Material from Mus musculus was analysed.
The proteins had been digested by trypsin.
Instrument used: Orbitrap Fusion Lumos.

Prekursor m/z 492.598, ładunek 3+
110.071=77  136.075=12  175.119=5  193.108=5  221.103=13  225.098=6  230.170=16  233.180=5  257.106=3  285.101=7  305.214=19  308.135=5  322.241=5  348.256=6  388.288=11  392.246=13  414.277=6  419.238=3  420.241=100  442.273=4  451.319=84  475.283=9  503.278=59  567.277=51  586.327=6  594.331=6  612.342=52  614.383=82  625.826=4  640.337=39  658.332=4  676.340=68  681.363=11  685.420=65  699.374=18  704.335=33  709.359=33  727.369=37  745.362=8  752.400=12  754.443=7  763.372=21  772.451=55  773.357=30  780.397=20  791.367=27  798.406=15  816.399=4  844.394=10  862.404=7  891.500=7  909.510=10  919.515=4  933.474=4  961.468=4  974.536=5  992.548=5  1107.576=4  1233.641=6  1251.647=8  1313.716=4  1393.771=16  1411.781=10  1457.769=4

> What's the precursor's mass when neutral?
With 1.00728 as the proton mass, (m/z − 1.00728) × 3 = 1474.772 Da.

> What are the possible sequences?
(+304.21)-DM(+15.99)HSAYK(+304.21)
Match probability: 99%
Alternatives: none in contention

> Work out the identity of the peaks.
{"Imm-H": 110.071, "Imm-Y": 136.075, "int(HS)": 225.098, "int(M(+15.99)H-CO)": 257.106, "int(M(+15.99)H)": 285.101, "cleaved tag": 305.214, "a(1)+": 392.246, "b(1)+": 420.241, "y(1)+": 451.319, "b(2)-CH4SO+": 503.278, "b(2)+": 567.277, "y(2)+": 614.383, "b(3)-CH4SO+": 640.337, "a(3)+": 676.340, "y(3)+": 685.420, "b(3)+": 704.335, "b(4)-CH4SO+": 727.369, "y(4)-H2O+": 754.443, "a(4)+": 763.372, "y(4)+": 772.451, "b(4)-H2O+": 773.357, "b(4)+": 791.367, "b(5)-CH4SO+": 798.406, "b(5)-H2O+": 844.394, "b(5)+": 862.404, "y(5)-H2O+": 891.500, "y(5)+": 909.510, "b(6)-CH4SO+": 961.468, "y(6)-CH4SO+": 992.548}